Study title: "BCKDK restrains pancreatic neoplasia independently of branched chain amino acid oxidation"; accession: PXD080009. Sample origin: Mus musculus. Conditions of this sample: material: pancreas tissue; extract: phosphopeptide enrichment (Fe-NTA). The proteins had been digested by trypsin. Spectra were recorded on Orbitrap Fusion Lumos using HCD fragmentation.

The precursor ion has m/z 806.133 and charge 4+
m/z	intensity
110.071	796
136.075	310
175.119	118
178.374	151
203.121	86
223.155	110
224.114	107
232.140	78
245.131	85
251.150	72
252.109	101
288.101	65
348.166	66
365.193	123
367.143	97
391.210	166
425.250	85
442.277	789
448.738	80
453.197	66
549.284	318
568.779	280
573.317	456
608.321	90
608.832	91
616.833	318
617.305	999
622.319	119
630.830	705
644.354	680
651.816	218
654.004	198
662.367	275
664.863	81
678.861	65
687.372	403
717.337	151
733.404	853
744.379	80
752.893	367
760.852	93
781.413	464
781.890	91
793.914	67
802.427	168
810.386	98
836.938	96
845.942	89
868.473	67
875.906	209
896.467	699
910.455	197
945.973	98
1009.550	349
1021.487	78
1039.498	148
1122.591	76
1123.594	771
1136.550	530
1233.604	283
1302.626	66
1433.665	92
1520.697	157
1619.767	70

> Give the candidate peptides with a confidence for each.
{"[TMTpro]-EDLAYLNHIMVSMS[Phospho]PPEEHAMPIGR": "confident, 99%"}

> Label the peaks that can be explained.
175.12 -> y1, 232.14 -> y2, 442.28 -> y4, 573.32 -> y5, 644.35 -> y6, 781.41 -> y7, 391.21 -> y7(2+), 910.46 -> y8, 1039.50 -> y9, 1136.55 -> y10, 568.78 -> y10(2+), 1233.60 -> y11, 617.31 -> y11(2+), 549.28 -> b2, 662.37 -> b3, 733.40 -> b4, 896.47 -> b5, 1009.55 -> b6, 1123.59 -> b7, 630.83 -> b8(2+), 687.37 -> b9(2+), 752.89 -> b10(2+), 802.43 -> b11(2+), 845.94 -> b12(2+), 425.25 -> y4-NH3, 1021.49 -> y9-H2O, 1302.63 -> y12-H3PO4, 651.82 -> y12-H3PO4(2+), 1433.67 -> y13-H3PO4, 717.34 -> y13-H3PO4(2+), 1520.70 -> y14-H3PO4, 760.85 -> y14-H3PO4(2+), 1619.77 -> y15-H3PO4, 810.39 -> y15-H3PO4(2+), 875.91 -> y16-H3PO4(2+), 622.32 -> b8-NH3(2+), 678.86 -> b9-NH3(2+), 744.38 -> b10-NH3(2+), 793.91 -> b11-NH3(2+), 836.94 -> b12-H2O(2+), 945.97 -> b14-H3PO4(2+), 868.47 -> a5, 223.16 -> internal HI-CO, 224.11 -> internal NH-CO, 245.13 -> internal IM, 251.15 -> internal HI, 252.11 -> internal NH, 365.19 -> internal LNH, 453.20 -> internal PPEE, 110.07 -> imm. H, 136.08 -> imm. Y

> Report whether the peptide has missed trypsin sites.
No missed sites.

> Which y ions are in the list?
y1, y2, y4, y5, y6, y7, y8, y9, y10 and y11.

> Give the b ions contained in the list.
b2, b3, b4, b5, b6, b7, b8, b9, b10, b11 and b12.